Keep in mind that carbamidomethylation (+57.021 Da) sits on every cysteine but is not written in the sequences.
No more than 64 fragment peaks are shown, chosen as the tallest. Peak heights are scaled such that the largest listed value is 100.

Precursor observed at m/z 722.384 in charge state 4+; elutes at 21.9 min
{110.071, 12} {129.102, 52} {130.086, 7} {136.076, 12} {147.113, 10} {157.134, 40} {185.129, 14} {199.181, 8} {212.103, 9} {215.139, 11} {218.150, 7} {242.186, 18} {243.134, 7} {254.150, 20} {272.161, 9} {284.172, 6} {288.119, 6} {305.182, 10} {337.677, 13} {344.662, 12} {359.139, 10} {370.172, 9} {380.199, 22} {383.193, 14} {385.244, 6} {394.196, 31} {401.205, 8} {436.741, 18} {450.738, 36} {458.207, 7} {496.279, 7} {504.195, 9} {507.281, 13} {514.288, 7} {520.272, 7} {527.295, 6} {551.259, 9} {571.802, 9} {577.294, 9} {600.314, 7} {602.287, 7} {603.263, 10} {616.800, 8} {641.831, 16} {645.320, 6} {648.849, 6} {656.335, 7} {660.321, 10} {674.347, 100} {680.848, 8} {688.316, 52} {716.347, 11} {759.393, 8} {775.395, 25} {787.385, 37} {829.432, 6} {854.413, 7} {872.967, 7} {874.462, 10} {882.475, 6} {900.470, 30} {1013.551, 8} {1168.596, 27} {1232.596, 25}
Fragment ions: 674.347 [y7], 129.102 [y1-H2O], 688.316 [b6], 157.134 [a2], 787.385 [b7], 450.738 [b8(2+)], 394.196 [b7(2+)], 900.470 [b8], 1168.596 [y12-CH4SO], 1232.596 [y12], 775.395 [y8], 254.150 [internal GTL-H2O], 242.186 [internal LK], 641.831 [b12-H2O(2+)], 185.129 [b2], 337.677 [y7(2+)], 507.281 [b9(2+)], 110.071 [immonium H], 344.662 [b6(2+)], 215.139 [internal TL], 305.182 [y3], 660.321 [a6], 147.113 [y1], 359.139 [internal PNM[+15.9949]], 874.462 [y9], 370.172 [internal PGSQ], 571.802 [b10(2+)], 272.161 [internal GTL], 577.294 [y6], 551.259 [b5], 504.195 [internal NDHH], 212.103 [internal PN], 680.848 [y13(2+)], 401.205 [internal LEGT], 1013.551 [b9], 759.393 [a7], 616.800 [y12(2+)], 243.134 [internal LE], 656.335 [y7-H2O], 872.967 [y17(2+)], 458.207 [internal PNM[+15.9949]V], 130.086 [y1-NH3], 600.314 [b11(2+)], 218.150 [y2], 520.272 [y5], 648.849 [y13-CH4SO(2+)], 288.119 [internal EGT], 385.244 [internal GTLL]
Shortlist:
- ALNDHHVLLEGTLLKPNM[+15.9949]VTPGSQSAK | almost certain, 98%
Mods: oxidation on M18
Formula: C125H208N36O40S
Theoretical neutral mass: 2885.5069 Da
Cleavages seen: 18 of 26
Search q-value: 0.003

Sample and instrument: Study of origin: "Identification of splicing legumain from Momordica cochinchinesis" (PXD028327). Origin (species): Momordica cochinchinensis. Sample details: material: seed; extract: purified legumain fraction, SDS-PAGE gel band. The enzyme used for digestion was trypsin. The peptide ions were fragmented by HCD; the mass spectrometer was LTQ Orbitrap Elite.